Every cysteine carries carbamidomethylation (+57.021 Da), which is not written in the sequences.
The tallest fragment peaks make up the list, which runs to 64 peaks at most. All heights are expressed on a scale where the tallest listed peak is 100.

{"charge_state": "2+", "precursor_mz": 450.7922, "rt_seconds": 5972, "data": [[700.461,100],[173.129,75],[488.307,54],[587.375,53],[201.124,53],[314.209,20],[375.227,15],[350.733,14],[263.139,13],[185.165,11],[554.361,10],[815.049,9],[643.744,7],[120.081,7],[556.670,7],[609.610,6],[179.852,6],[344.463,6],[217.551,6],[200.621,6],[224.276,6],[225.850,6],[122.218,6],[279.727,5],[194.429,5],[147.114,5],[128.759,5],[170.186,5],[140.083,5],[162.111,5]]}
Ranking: {"SLLVLK[Succinyl]K": "80%", "SLLVLKK[Succinyl]": "20%"}
Protein: Lon protease homolog, mitochondrial (PIM1, P36775)
Position in protein: 472-478
Explained peaks (best match):
m/z 147.114: y1
m/z 375.227: y2
m/z 488.307: y3
m/z 587.375: y4
m/z 700.461: y5
m/z 350.733: y5(2+)
m/z 201.124: b2
m/z 314.209: b3
m/z 173.129: a2

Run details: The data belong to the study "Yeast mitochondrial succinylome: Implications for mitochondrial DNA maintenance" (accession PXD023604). Organism of origin: Saccharomyces cerevisiae. Conditions of this sample: material: mitochondria (mitoplasts); genotype: wild type; extract: anti-succinyllysine enrichment. The protease used was trypsin. Instrument used: LTQ Orbitrap Elite. Fragmentation used: HCD.